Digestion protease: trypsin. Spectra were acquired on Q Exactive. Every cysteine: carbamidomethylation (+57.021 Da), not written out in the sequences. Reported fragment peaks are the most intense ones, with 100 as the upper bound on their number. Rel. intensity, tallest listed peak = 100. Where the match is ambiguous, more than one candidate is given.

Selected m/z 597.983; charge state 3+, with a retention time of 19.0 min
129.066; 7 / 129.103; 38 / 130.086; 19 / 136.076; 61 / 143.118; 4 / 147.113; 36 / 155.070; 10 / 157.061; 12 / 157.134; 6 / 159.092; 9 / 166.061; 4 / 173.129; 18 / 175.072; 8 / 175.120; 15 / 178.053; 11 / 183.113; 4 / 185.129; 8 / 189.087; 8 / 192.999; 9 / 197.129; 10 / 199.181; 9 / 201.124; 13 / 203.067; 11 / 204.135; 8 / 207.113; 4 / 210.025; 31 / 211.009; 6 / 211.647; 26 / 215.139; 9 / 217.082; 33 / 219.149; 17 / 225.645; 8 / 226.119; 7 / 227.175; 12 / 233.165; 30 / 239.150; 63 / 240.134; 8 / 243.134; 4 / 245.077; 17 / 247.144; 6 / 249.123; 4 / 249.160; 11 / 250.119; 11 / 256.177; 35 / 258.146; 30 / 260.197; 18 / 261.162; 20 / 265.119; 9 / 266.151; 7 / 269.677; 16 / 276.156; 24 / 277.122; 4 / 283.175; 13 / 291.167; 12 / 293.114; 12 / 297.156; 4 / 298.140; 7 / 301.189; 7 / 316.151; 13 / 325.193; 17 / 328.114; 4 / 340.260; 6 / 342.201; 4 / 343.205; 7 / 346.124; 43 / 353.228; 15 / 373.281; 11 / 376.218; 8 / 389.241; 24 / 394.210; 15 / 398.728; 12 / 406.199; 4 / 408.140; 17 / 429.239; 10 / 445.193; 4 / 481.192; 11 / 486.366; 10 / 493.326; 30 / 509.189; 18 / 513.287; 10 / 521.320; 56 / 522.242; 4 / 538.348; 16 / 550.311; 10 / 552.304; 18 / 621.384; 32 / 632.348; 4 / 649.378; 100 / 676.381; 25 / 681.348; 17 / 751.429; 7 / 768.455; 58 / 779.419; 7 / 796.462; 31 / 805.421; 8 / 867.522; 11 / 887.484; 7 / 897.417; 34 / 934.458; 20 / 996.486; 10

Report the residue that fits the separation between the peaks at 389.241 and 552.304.
Peak-to-peak difference 163.063; matches tyrosine (Y), residue mass 163.063.

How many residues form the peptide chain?
It contains 15 residues.

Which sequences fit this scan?
VRPPAQFVTDEYLEK
P(correct): 99%

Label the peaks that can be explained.
129.103 (y1-H2O) | 130.086 (y1-NH3) | 136.076 (Imm-Y) | 147.113 (y1) | 225.645 (b4^2) | 239.150 (b2-NH3) | 256.177 (b2) | 258.146 (y2-H2O) | 261.162 (b5^2) | 266.151 (int(PPA)) | 276.156 (y2) | 297.156 (int(PAQ)) | 298.140 (int(VTD-H2O)) | 316.151 (int(VTD)) | 325.193 (b6^2) | 328.114 (int(TDE-H2O)) | 346.124 (int(TDE)) | 353.228 (b3) | 389.241 (y3) | 394.210 (int(PPAQ)) | 398.728 (b7^2) | 406.199 (int(EYL)) | 408.140 (int(DEY)) | 445.193 (int(VTDE)) | 493.326 (a5) | 509.189 (int(TDEY)) | 521.320 (b5) | 552.304 (y4) | 621.384 (a6) | 632.348 (b6-NH3) | 649.378 (b6) | 681.348 (y5) | 779.419 (b7-NH3) | 897.417 (y7) | 996.486 (y8)

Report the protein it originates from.
Tyrosinase copper-binding domain-containing protein (LOC100798184, A0A0R0GQB4), residues 158 to 172; it is shared, with other genes numbering 2.